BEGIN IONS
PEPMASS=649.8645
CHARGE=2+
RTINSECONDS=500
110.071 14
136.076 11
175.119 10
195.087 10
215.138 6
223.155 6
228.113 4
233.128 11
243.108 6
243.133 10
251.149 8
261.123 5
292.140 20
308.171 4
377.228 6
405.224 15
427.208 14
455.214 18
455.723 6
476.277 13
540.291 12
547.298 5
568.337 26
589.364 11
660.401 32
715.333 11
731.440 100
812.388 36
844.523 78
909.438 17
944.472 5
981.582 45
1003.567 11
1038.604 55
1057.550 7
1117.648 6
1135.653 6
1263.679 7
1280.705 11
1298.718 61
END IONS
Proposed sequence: YPGHLAAITLSR
Chance of being right: 99%
Molecular formula: C59H95N17O16
Monoisotopic mass: 1297.7143 Da
Mass error: +0.1 ppm
Cleavages seen: 9 of 11
Fragment ions: 731.440 is y7+; 844.523 is y8+; 1298.718 is precursor+; 1038.604 is y10+; 981.582 is y9+; 660.401 is y6+; 568.337 is y11++; 292.140 is internal PGH; 405.224 is internal PGHL; 110.071 is imm(H); 476.277 is y4+; 136.076 is imm(Y); 233.128 is a2+; 589.364 is y5+; 195.087 is internal GH; 175.119 is y1+; 251.149 is internal HL; 1135.653 is y11+; 215.138 is internal IT; 223.155 is internal HL-CO; 1117.648 is y11-H2O+; 261.123 is b2+; 547.298 is internal PGHLAA; 308.171 is internal GHL

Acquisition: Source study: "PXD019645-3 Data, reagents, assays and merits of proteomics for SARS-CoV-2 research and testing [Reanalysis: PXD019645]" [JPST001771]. Experimental condition: material: cells. Enzyme used for proteolysis: trypsin. Mass spectrometer used: Orbitrap Fusion Lumos.